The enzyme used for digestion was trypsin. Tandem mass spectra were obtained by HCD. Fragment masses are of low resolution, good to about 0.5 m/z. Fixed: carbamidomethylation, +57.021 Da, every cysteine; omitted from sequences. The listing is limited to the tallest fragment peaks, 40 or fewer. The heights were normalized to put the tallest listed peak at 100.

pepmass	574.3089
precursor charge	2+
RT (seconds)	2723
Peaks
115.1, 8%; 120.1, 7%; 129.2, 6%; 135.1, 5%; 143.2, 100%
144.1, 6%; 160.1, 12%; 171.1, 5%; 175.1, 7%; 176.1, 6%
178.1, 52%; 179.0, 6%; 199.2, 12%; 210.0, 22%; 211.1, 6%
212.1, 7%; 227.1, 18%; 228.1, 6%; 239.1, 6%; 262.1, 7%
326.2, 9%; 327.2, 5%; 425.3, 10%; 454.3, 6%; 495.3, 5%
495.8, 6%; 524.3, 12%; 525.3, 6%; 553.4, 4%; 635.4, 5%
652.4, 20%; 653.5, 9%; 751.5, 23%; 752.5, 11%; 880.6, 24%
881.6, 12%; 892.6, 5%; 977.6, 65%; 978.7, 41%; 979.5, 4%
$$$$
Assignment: GIPEVQVYSR
Reliability: 0.99
Modified residues: none
Precursor error: -0.1 ppm
Backbone bonds with an ion: 8 of 9
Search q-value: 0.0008
Neutral mass: 1146.603 Da
Stretches of unproven order: G1-I2
Peak identities: {"143.2": "a2", "171.1": "b2", "175.1": "y1", "262.1": "y2", "425.3": "y3", "524.3": "y4", "635.4": "y5-NH3", "652.4": "y5", "653.5": "y5 13C", "751.5": "y6", "752.5": "y6 13C", "880.6": "y7", "881.6": "y7 13C", "977.6": "y8", "978.7": "y8 13C"}